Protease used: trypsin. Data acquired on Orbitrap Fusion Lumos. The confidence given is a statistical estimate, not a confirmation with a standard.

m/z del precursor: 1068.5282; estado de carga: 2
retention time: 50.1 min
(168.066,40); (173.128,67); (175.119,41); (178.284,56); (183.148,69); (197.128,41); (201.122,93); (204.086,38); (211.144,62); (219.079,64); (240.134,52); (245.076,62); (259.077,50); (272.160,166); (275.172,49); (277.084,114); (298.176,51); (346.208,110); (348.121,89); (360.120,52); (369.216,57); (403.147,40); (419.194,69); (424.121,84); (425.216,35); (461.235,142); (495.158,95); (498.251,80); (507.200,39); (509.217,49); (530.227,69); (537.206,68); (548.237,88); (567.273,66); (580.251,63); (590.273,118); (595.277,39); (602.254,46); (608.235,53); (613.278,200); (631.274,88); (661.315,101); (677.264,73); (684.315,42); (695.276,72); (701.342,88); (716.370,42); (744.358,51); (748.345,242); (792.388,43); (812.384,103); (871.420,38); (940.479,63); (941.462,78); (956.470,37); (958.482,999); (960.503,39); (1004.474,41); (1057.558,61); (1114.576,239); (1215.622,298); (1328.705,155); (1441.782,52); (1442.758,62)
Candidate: SLAM[+15.9949]EMILTGDPISAEDAQK (0.90)
Elemental formula: C89H150N22O34S2
Calculated monoisotopic mass: 2135.0126 Da
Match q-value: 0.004
Precursor neutral mass: 2135.042 Da
Order not shown by the fragments: S1-L2, M6-D11, P12-I13, Q19-K20
Peak identities: 958.482 y9, 748.345 y7, 613.278 internal-PISAED, 272.160 b3, 461.235 y4, 590.273 y5, 277.084 internal-M[+15.9949]E, 346.208 y3, 661.315 y6, 201.122 b2, 348.121 internal-AM[+15.9949]E, 548.237 b5, 498.251 internal-PISAE, 941.462 y9-NH3, 183.148 internal-PI-CO, 419.194 b4, 530.227 b5-H2O, 173.128 a2, 219.079 internal-AM[+15.9949], 940.479 y9-H2O, 245.076 internal-ED, 211.144 internal-PI, 298.176 internal-PIS, 275.172 y2, 403.147 internal-SAED